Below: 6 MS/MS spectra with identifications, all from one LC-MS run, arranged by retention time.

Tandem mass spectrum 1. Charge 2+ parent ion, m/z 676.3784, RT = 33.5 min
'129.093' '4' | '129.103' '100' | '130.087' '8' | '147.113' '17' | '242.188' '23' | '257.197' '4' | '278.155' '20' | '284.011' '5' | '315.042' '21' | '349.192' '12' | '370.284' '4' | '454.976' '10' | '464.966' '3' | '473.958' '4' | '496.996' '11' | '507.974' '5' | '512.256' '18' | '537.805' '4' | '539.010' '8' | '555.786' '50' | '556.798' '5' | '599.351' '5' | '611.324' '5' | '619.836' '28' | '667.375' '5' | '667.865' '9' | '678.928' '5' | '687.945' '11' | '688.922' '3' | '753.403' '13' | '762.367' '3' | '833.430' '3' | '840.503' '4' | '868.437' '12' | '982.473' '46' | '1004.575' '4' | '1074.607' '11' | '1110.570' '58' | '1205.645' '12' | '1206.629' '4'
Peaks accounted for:
m/z 147.113: y1 +K
m/z 278.155: y2 +M
m/z 349.192: y3 +A
m/z 512.256: y4 +Y
m/z 753.403: y6 +QI
m/z 868.437: y7 +D
m/z 982.473: y8 +N
m/z 1110.570: y9 +K
m/z 555.786: y9(2+)
m/z 619.836: y10(2+) +K
m/z 242.188: b2 +LK
m/z 370.284: b3 +K
m/z 599.351: b5 +ND
m/z 840.503: b7 +QI
m/z 1074.607: b9 +YA
m/z 537.805: b9(2+)
m/z 1205.645: b10 +M
m/z 129.103: y1-H2O
m/z 130.087: y1-NH3
m/z 611.324: y10-NH3(2+)
m/z 667.375: p-H2O(2+)
m/z 667.865: p-NH3(2+)
m/z 257.197: int(KK)
Candidates, best first:
* LKKNDQIYAMK - 99%
Formula: C60H102N16O17S; Cleavages seen: 9 of 10; Protein: Protein kinase C zeta type (PRKCZ, Q05513); Protein positions: 271-281; Species: Homo sapiens

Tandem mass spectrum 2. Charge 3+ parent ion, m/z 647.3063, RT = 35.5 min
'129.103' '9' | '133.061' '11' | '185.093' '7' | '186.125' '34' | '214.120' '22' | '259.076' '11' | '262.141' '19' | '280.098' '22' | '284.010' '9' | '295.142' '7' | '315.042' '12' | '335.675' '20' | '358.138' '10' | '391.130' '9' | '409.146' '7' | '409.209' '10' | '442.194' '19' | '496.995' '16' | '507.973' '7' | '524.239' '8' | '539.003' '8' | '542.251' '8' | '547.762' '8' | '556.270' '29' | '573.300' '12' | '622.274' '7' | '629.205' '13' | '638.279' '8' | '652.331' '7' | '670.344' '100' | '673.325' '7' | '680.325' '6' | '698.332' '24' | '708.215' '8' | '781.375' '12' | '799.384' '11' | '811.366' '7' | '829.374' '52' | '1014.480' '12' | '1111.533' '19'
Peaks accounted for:
m/z 262.141: y2 +DK
m/z 670.344: y6
m/z 335.675: y6(2+)
m/z 799.384: y7 +E
m/z 1014.480: y9 +SQ
m/z 1111.533: y10 +P
m/z 556.270: y10(2+)
m/z 698.332: b6
m/z 829.374: b7 +M
m/z 129.103: y1-H2O
m/z 652.331: y6-H2O
m/z 781.375: y7-H2O
m/z 547.762: y10-NH3(2+)
m/z 680.325: b6-H2O
m/z 811.366: b7-H2O
m/z 185.093: int(PS)
m/z 409.209: int(PPVD)
m/z 442.194: int(PSQE)
m/z 524.239: int(PPVDD)
Candidates, best first:
* KHMDSVMPSQEPPVDDK - 90%
Formula: C81H130N22O29S2; Cleavages seen: 6 of 16; Protein: Protein kinase C zeta type (PRKCZ, Q05513); Protein positions: 182-198; Species: Homo sapiens

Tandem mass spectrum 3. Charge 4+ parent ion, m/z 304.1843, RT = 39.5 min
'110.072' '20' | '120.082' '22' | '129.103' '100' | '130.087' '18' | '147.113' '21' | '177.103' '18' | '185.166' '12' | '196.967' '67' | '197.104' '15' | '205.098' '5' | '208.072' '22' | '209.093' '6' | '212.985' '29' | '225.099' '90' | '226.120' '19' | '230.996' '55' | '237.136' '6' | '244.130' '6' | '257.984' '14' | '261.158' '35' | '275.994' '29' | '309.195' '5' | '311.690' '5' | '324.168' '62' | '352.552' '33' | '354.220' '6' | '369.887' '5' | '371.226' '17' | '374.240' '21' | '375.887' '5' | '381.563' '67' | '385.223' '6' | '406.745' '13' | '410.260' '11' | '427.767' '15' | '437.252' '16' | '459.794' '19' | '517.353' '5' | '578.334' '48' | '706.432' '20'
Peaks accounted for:
m/z 147.113: y1 +K
m/z 261.158: y2 +N
m/z 374.240: y3 +L
m/z 578.334: y5 +GF
m/z 706.432: y6 +K
m/z 410.260: y7(2+) +L
m/z 459.794: y8(2+) +V
m/z 352.552: y9(3+) +H
m/z 381.563: y10(3+) +S
m/z 129.103: y1-H2O
m/z 130.087: y1-NH3
m/z 244.130: y2-NH3
m/z 324.168: int(SHV)
m/z 437.252: int(SHVL)
m/z 110.072: Imm-H
m/z 120.082: Imm-F
Candidates, best first:
* ASHVLKGFLNK - 99%
Formula: C56H92N16O14; Cleavages seen: 9 of 10; Protein: Protein kinase C zeta type (PRKCZ, Q05513); Protein positions: 485-495; Species: Homo sapiens

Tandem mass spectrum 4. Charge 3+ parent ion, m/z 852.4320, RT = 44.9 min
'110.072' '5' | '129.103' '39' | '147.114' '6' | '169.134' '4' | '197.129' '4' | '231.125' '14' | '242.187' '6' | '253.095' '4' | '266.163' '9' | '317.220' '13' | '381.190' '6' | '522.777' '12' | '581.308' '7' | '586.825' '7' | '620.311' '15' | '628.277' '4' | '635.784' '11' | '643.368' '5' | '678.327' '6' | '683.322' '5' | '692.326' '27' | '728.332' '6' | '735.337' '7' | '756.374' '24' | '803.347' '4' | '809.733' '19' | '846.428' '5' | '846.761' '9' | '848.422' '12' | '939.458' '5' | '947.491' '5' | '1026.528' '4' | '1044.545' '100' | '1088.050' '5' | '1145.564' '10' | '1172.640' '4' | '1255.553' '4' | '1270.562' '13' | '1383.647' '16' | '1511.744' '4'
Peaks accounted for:
m/z 147.114: y1 +K
m/z 317.220: y3 +GI
m/z 620.311: y6 +GMD
m/z 735.337: y7 +D
m/z 848.422: y8 +I
m/z 947.491: y9 +V
m/z 1044.545: y10 +P
m/z 522.777: y10(2+)
m/z 1172.640: y11 +K
m/z 586.825: y11(2+)
m/z 643.368: y12(2+) +L
m/z 1088.050: y20(2+)
m/z 1145.564: y21(2+) +D
m/z 809.733: y22(3+) +H
m/z 266.163: b2 +KH
m/z 381.190: b3 +D
m/z 581.308: b5 +SI
m/z 939.458: b8 +KDD
m/z 1270.562: b11 +SED
m/z 635.784: b11(2+)
m/z 1383.647: b12 +L
m/z 692.326: b12(2+)
m/z 1511.744: b13 +K
m/z 756.374: b13(2+)
m/z 129.103: y1-H2O
m/z 242.187: y2-H2O
m/z 1026.528: y10-H2O
m/z 683.322: b12-H2O(2+)
m/z 846.428: p-H2O(3+)
m/z 846.761: p-NH3(3+)
m/z 169.134: int(PV-CO)
m/z 197.129: int(PV)
m/z 253.095: int(HD)
m/z 110.072: Imm-H
Candidates, best first:
* KHDSIKDDSEDLKPVIDGMDGIK - 99%
Formula: C108H179N29O40S; Cleavages seen: 14 of 22; Protein: Protein kinase C zeta type (PRKCZ, Q05513); Protein positions: 220-242; Species: Homo sapiens

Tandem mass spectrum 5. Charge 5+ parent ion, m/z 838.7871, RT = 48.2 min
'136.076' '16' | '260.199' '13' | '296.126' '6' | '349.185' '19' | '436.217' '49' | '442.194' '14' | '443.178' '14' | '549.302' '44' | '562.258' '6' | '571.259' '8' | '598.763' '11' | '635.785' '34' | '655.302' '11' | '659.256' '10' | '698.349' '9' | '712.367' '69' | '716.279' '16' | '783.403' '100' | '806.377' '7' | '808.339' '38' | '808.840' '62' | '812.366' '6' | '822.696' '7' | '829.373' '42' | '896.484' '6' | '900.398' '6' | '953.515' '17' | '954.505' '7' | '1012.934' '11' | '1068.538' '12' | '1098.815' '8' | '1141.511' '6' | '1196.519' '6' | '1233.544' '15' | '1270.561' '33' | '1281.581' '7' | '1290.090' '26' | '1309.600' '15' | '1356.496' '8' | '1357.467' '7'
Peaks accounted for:
m/z 349.185: y3 +SSR
m/z 436.217: y4 +S
m/z 549.302: y5 +I
m/z 712.367: y6 +Y
m/z 783.403: y7 +A
m/z 896.484: y8 +I
m/z 953.515: y9 +G
m/z 1068.538: y10 +D
m/z 806.377: y15(2+)
m/z 829.373: b7
m/z 1141.511: b10 +PSQ
m/z 571.259: b10(2+)
m/z 1270.561: b11 +E
m/z 635.785: b11(2+)
m/z 1233.544: b22(2+)
m/z 822.696: b22(3+)
m/z 1290.090: b23(2+) +L
m/z 1098.815: b30(3+)
m/z 562.258: b10-H2O(2+)
m/z 442.194: int(PSQE)
m/z 443.178: int(PSEE)
m/z 659.256: int(PSEETD)
m/z 136.076: Imm-Y
Candidates, best first:
* KHMDSVMPSQEPPVDDKNEDADLPSEETDGIAYISSSR - 90%
Formula: C174H273N47O69S2; Cleavages seen: 13 of 37; Protein: Protein kinase C zeta type (PRKCZ, Q05513); Protein positions: 182-219; Species: Homo sapiens

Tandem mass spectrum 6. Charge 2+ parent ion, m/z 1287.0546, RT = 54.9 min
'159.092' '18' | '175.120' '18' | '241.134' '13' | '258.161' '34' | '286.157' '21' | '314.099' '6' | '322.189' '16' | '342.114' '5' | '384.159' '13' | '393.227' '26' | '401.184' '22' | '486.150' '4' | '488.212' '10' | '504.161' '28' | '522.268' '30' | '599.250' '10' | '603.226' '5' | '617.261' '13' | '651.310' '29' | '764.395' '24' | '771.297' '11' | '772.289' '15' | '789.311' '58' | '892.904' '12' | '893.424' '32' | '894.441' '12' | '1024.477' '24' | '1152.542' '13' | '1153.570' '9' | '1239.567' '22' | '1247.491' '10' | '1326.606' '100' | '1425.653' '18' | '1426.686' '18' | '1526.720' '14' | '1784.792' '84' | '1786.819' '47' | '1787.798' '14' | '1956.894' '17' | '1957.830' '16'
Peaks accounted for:
m/z 175.120: y1 +R
m/z 322.189: y2 +F
m/z 393.227: y3 +A
m/z 522.268: y4 +E
m/z 651.310: y5 +E
m/z 764.395: y6 +L
m/z 893.424: y7 +E
m/z 1024.477: y8 +M
m/z 1152.542: y9 +Q
m/z 1239.567: y10 +S
m/z 1326.606: y11 +S
m/z 1425.653: y12 +V
m/z 1526.720: y13 +T
m/z 286.157: b2 +WV
m/z 401.184: b3 +D
m/z 488.212: b4 +S
m/z 617.261: b5 +E
m/z 789.311: b7 +GD
m/z 599.250: b5-H2O
m/z 771.297: b7-H2O
m/z 258.161: a2
m/z 159.092: Imm-W
Candidates, best first:
* WVDSEGDPC[+57.0215]TVSSQMELEEAFR with an M+1 precursor - 90%
Formula: C108H162N28O41S2; Cleavages seen: 18 of 21; Protein: Protein kinase C zeta type (PRKCZ, Q05513); Protein positions: 60-81; Species: Homo sapiens

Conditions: Species sampled: Homo sapiens. The protein sample was treated with trypsin for digestion. The spectra were recorded with HCD fragmentation.